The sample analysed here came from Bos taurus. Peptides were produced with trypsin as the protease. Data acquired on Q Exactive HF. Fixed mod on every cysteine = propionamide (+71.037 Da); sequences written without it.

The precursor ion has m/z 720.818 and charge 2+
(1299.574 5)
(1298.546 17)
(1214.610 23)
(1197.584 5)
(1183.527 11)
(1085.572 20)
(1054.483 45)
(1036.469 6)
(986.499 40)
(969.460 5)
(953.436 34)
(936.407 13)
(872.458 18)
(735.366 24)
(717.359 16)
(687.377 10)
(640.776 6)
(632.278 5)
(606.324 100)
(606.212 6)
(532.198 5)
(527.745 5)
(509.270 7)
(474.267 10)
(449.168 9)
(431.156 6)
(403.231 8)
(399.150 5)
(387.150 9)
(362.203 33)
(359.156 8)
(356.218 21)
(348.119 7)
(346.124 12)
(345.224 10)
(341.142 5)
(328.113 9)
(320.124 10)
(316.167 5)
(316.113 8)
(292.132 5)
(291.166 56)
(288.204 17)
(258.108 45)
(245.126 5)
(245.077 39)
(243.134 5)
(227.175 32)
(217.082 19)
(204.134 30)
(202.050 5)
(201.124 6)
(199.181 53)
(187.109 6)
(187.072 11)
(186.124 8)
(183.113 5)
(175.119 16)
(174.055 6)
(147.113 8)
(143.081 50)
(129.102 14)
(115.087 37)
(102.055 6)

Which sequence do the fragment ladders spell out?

The precursor ion (m/z 720.818, charge 2+) has a neutral mass of 1439.621 Da.

y ladder as read from the C-terminus, with water plus a proton (19.018) as the base:
y1 147.113: +128.095 = K
y2 204.134: +57.021 = G
y3 291.166: +87.032 = S
y4 362.203: +71.037 = A
y5 509.270: +147.067 = F
y6 606.324: +97.054 = P
y7 735.366: +129.042 = E
y? 953.436: +218.070 = a mass that would fit A + M(+15.99), or M + S
y? 1054.483: +101.047 = T
y? 1183.527: +129.044 = E
y? 1298.546: +115.019 = D
Taking the last y ion from MH+ leaves 142.08 = a gap consistent with A + A

b ions: N-terminus first, starting mass one proton (1.007):
b2 143.081: +142.074 = a gap consistent with A + A
b3 258.108: +115.027 = D
b4 387.150: +129.042 = E

Reading, N- to C-terminus: [142.074 Da]DET[218.070 Da]EPFASGK (unresolved stretches are given as masses).

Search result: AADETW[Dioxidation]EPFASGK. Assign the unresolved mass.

142.074 Da is AA, whose residues add up to 142.074.
218.070 Da is W[Dioxidation], whose residues add up to 218.069.
Peptide mass: 1439.620 Da (calculated).

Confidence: fairly confident, 90%
Explained peaks: imm(E) = 102.055, a2 = 115.087, y1-H2O = 129.102, b2 = 143.081, y1 = 147.113, y2-H2O = 186.124, internal AD = 187.072, y2-NH3 = 187.109, y2 = 204.134, internal DE-CO = 217.082, internal DE = 245.077, internal PF = 245.126, b3 = 258.108, y3 = 291.166, internal TW[Dioxidation]-CO = 292.132, internal ADE = 316.113, internal PFA = 316.167, internal TW[Dioxidation] = 320.124, internal DET-H2O = 328.113, internal DET = 346.124, internal W[Dioxidation]E = 348.119, a4 = 359.156, y4 = 362.203, b4 = 387.150, internal ETW[Dioxidation]-H2O = 431.156, internal ETW[Dioxidation] = 449.168, y5 = 509.270, y9²⁺ = 527.745, y6 = 606.324, y11-H2O²⁺ = 640.776, y7-H2O = 717.359, y7 = 735.366, y8-NH3 = 936.407, y8 = 953.436, y9-H2O = 1036.469, y9 = 1054.483, y10 = 1183.527, y11 = 1298.546